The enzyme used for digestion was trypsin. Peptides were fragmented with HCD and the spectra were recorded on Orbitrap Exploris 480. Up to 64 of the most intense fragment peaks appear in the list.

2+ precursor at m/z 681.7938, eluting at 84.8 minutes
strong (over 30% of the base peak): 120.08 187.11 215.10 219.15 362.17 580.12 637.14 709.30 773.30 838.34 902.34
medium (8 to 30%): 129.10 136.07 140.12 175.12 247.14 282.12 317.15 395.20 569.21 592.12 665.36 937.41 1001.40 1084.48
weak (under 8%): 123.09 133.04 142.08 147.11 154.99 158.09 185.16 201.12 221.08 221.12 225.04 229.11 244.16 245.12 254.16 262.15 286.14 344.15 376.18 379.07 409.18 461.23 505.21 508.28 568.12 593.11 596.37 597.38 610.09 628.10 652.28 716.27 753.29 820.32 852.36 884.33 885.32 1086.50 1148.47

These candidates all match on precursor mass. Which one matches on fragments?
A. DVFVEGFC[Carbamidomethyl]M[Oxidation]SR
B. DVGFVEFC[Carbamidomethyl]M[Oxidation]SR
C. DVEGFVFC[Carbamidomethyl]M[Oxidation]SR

Which one? A, DVFVEGFC[Carbamidomethyl]M[Oxidation]SR. Matching b and y ions: 11 for A, 6 for B and 7 for C.

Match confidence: very strong
Peaks accounted for: 120.08 -> immonium F; 133.04 -> immonium C(cam); 158.09 -> y1-NH3; 175.12 -> y1; 187.11 -> a2; 201.12 -> internal VE-CO; 215.10 -> b2; 219.15 -> internal VF-CO; 229.11 -> internal VE; 245.12 -> y2-NH3; 247.14 -> internal VF; 262.15 -> y2; 286.14 -> internal VEG; 362.17 -> b3; 376.18 -> internal FVE; 409.18 -> y3; 461.23 -> b4; 505.21 -> y4-CH4SO; 569.21 -> y4; 652.28 -> y5-CH4SO; 709.30 -> y6-CH4SO; 716.27 -> y5; 773.30 -> y6; 838.34 -> y7-CH4SO; 884.33 -> y7-H2O; 902.34 -> y7; 937.41 -> y8-CH4SO; 1001.40 -> y8; 1084.48 -> y9-CH4SO; 1148.47 -> y9